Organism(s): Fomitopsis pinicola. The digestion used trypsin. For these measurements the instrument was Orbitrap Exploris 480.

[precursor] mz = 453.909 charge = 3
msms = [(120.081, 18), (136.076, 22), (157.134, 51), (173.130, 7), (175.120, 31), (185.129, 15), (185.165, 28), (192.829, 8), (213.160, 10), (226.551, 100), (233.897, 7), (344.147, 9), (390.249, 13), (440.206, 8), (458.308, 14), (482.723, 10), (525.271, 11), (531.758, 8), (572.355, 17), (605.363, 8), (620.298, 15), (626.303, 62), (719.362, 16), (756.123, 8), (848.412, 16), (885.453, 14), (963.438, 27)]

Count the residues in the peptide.
Length: 12 residues.

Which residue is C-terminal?
Lysine, symbol K.

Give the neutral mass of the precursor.
The m/z less the proton mass (1.00728), all multiplied by 3, is 1358.705 Da.

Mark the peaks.
157.134 -> a2 | 185.129 -> b2 | 344.147 -> int VDE | 390.249 -> y3 | 531.758 -> y9++ | 620.298 -> y5 | 719.362 -> y6 | 848.412 -> y7 | 963.438 -> y8

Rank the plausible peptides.
ALIVDEVDDSRK
Match confidence: 99%

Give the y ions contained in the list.
y3, y5, y6, y7, y8 and y9.